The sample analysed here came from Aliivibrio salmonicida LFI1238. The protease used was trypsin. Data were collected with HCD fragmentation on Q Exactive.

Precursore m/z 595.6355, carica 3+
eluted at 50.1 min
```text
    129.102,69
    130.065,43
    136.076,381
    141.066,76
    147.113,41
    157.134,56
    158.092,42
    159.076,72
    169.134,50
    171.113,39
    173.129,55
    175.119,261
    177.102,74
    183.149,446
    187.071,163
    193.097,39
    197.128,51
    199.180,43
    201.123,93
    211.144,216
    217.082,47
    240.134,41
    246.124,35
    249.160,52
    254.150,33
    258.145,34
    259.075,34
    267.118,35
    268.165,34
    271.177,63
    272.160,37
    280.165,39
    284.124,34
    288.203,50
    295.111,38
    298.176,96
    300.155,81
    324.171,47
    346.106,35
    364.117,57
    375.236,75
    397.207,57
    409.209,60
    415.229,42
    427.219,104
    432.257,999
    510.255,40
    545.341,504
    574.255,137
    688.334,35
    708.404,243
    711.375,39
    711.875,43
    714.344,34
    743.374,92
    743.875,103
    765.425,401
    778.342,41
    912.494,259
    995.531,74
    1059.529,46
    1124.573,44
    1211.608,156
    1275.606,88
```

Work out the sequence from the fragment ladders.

The precursor is at m/z 595.6355, its charge is 3+, and its neutral mass is 1783.885 Da.

From a start of water plus a proton (19.018), the y ions read from the C-terminal end:
y1 175.119: +156.101 = R
y2 288.203: +113.084 = L/I
y3 375.236: +87.033 = S
y4 432.257: +57.021 = G
y5 545.341: +113.084 = L/I
y6 708.404: +163.063 = Y
y7 765.425: +57.021 = G
y8 912.494: +147.069 = F
y9 1059.529: +147.035 = M(+15.99)
y11 1275.606: +216.077 = a gap that may be D + T, or E + S (this step gives no order)
Step from the final y ion to the whole peptide (MH+): 509.29 = residues left unassigned

b series (read from the N-terminus; start 1.007, a proton):
b 187.071: +186.064 = a gap that may be W, or A + D, or E + G (this step gives no order)
b 300.155: +113.084 = L/I
b 397.207: +97.052 = P

Given the precursor mass, the b ion at 397.207 and the y ion at 1275.606 break bonds that are 113.09 apart: L/I

Reading, N- to C-terminus: {186.064}LPL{216.077}M[Oxidation]FGYLGSLR (unresolved stretches are given as masses). L = Leu or Ile.

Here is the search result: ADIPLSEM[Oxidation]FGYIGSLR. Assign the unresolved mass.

AD weighs 186.064, for the gap of 186.064.
SE weighs 216.075, for the gap of 216.077.
The whole peptide comes to 1783.881 Da, against 1783.885 measured.

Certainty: 0.99
Fragment matches: {"136.076": "immonium Y", "158.092": "y1-NH3", "159.076": "a2", "171.113": "int IG", "173.129": "int LS-CO", "175.119": "y1", "183.149": "int IP-CO", "187.071": "b2", "201.123": "int LS", "211.144": "int IP", "217.082": "int SE", "240.134": "int IGS-H2O", "258.145": "int IGS", "267.118": "int M[Oxidation]F-CO", "271.177": "y2-NH3", "272.160": "a3", "280.165": "int PLS-H2O", "288.203": "y2", "295.111": "int M[Oxidation]F", "298.176": "int PLS", "300.155": "b3", "346.106": "int SEM[Oxidation]-H2O", "364.117": "int SEM[Oxidation]", "375.236": "y3", "397.207": "b4", "415.229": "y4-NH3", "427.219": "int PLSE", "432.257": "y4", "545.341": "y5", "574.255": "int PLSEM[Oxidation]", "708.404": "y6", "711.375": "y13-CH4SO^2", "711.875": "y13-CH4SO^2 isotope", "743.374": "y13^2", "743.875": "y13^2 isotope", "765.425": "y7", "912.494": "y8", "995.531": "y9-CH4SO", "1059.529": "y9", "1124.573": "y10-CH4SO", "1211.608": "y11-CH4SO", "1275.606": "y11"}